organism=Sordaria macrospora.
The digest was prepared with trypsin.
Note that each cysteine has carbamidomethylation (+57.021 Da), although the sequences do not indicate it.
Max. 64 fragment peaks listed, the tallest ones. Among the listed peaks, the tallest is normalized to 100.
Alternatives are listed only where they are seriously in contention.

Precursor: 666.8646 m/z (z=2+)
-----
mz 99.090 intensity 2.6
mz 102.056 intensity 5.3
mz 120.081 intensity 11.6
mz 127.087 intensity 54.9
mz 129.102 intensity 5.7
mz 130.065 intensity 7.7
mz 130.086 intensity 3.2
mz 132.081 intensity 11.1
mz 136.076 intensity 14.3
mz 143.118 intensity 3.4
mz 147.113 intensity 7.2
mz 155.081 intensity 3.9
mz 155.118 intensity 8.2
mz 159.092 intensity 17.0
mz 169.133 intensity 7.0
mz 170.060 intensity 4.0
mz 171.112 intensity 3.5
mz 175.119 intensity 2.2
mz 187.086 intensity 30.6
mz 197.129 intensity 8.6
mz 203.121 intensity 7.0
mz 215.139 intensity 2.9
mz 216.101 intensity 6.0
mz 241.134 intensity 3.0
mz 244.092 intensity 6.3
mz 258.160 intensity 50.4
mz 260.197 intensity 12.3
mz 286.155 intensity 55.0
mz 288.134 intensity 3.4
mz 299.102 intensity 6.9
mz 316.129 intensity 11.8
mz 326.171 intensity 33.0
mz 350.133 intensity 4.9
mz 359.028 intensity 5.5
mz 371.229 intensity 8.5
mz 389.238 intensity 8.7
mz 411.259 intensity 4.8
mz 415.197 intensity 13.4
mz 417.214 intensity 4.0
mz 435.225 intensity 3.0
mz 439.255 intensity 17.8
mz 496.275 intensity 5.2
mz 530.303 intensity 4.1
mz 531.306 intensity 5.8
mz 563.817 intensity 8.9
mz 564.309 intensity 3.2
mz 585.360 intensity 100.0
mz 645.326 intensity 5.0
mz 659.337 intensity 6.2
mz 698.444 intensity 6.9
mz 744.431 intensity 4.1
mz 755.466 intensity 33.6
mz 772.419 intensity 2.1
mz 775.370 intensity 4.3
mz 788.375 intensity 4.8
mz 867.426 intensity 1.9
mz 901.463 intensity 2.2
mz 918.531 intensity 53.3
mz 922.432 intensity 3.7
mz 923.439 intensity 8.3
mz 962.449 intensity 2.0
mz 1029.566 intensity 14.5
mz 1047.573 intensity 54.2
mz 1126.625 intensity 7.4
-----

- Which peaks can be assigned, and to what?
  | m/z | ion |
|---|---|
| 147.113 | y1 |
| 260.197 | y2 |
| 389.238 | y3 |
| 585.360 | y5 |
| 698.444 | y6 |
| 755.466 | y7 |
| 918.531 | y8 |
| 1047.573 | y9 |
| 286.155 | b2 |
| 415.197 | b3 |
| 129.102 | y1-H2O |
| 130.086 | y1-NH3 |
| 371.229 | y3-H2O |
| 1029.566 | y9-H2O |
| 258.160 | a2 |
| 143.118 | int. GI-CO |
| 169.133 | int. PV-CO |
| 171.112 | int. GI |
| 197.129 | int. PV |
| 288.134 | int. WE-CO |
| 316.129 | int. WE |
| 326.171 | int. PVE |
| 350.133 | int. EYG |
| 439.255 | int. IPVE |
| 102.056 | imm. E |
| 136.076 | imm. Y |
| 159.092 | imm. W |

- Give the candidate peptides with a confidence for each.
  1. VWEYGIPVEIK, 99%

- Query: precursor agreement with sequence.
  That is an error of +1.6 ppm, since the calculated m/z is 666.8635.